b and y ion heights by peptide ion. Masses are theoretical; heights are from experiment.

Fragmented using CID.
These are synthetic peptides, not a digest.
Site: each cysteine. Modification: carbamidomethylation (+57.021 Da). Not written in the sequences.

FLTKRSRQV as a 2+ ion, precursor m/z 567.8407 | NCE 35
246.145 <2.84> y2
261.160 <16.72> b2
323.193 <2.47> y5^2
323.705 <2.47> b5^2
362.207 <9.70> b3
367.221 <0.59> b6^2
387.241 <7.75> y6^2
402.246 <9.77> y3
437.764 <17.79> y7^2
445.272 <100.00> b7^2
489.278 <35.21> y4
490.302 <9.59> b4
494.307 <10.76> y8^2
509.301 <43.38> b8^2
645.379 <3.66> y5
646.404 <14.82> b5
733.436 <3.05> b6
773.474 <0.71> y6
874.522 <1.23> y7
889.537 <7.50> b7
987.606 <0.59> y8

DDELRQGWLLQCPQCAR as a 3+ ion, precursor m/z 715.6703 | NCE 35
231.061 <1.31> b2
246.156 <3.04> y2
315.148 <1.12> b5^2
316.153 <13.99> y5^2
360.104 <2.11> b3
379.177 <1.27> b6^2
396.168 <15.81> y6^2
406.187 <11.01> y3
460.197 <14.93> y7^2
473.188 <2.26> b4
500.728 <9.39> b8^2
516.739 <27.42> y8^2
534.245 <6.59> y4
557.270 <35.77> b9^2
573.281 <18.81> y9^2
613.812 <75.59> b10^2
629.289 <11.16> b5
631.298 <86.67> y5
677.841 <78.71> b11^2
694.832 <19.31> y11^2
757.348 <3.32> b6
757.856 <100.00> b12^2
758.861 <17.49> y12^2
791.329 <76.03> y6
806.383 <3.98> b13^2
814.369 <5.40> b7
870.412 <11.71> b14^2
893.454 <5.69> y14^2
919.387 <53.32> y7
957.975 <2.40> y15^2
1000.448 <19.26> b8
1015.488 <2.32> y16^2
1032.471 <12.76> y8
1113.532 <27.66> b9
1145.555 <3.31> y9
1226.616 <11.74> b10
1354.675 <7.47> b11
1388.656 <0.16> y11
1514.706 <3.20> b12
1516.715 <0.62> y12

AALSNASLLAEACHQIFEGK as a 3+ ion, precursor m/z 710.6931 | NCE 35
204.134 <0.41> y2
256.166 <7.90> b3
297.168 <0.53> y5^2
333.177 <0.94> y3
343.198 <6.05> b4
429.727 <0.85> y7^2
457.241 <4.22> b5
480.245 <2.39> y4
509.742 <6.00> y8^2
528.278 <7.95> b6
545.261 <2.20> y9^2
593.329 <0.76> y5
609.782 <4.71> y10^2
615.310 <0.90> b7
645.301 <20.74> y11^2
701.843 <23.33> y12^2
705.346 <0.77> b14^2
721.388 <0.99> y6
728.394 <1.21> b8
758.385 <20.03> y13^2
769.375 <0.54> b15^2
801.901 <100.00> y14^2
825.917 <1.72> b16^2
837.419 <62.99> y15^2
841.478 <2.21> b9
858.447 <1.93> y7
899.451 <0.76> b17^2
912.515 <1.67> b10
963.973 <2.66> b18^2
992.483 <0.76> b19^2
1018.477 <0.56> y8
1041.557 <0.94> b11
1089.515 <0.95> y9
1112.595 <0.40> b12
1218.557 <0.43> y10
1272.625 <0.10> b13
1289.594 <0.20> y11
1650.827 <0.10> b16
1673.832 <0.24> y15

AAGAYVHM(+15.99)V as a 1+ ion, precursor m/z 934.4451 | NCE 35
265.122 <1.03> y2
271.140 <0.08> b4
402.181 <51.42> y3
434.203 <3.66> b5
501.249 <15.00> y4
533.272 <8.11> b6
664.312 <13.82> y5
670.331 <100.00> b7
735.349 <6.81> y6
792.371 <31.23> y7
817.366 <82.42> b8
863.408 <3.17> y8

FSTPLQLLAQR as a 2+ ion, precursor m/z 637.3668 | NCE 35
235.108 <1.54> b2
303.178 <5.38> y2
336.155 <1.46> b3
364.724 <1.17> y6^2
374.215 <25.27> y3
421.266 <0.99> y7^2
433.208 <0.48> b4
469.793 <79.83> y8^2
487.299 <21.15> y4
520.317 <33.33> y9^2
546.292 <3.87> b5
563.833 <2.83> y10^2
600.383 <23.35> y5
674.351 <3.07> b6
728.441 <46.75> y6
787.435 <3.09> b7
841.525 <7.10> y7
900.519 <6.79> b8
938.578 <100.00> y8
971.556 <2.20> b9
1039.626 <7.35> y9
1099.615 <3.53> b10
1126.658 <1.38> y10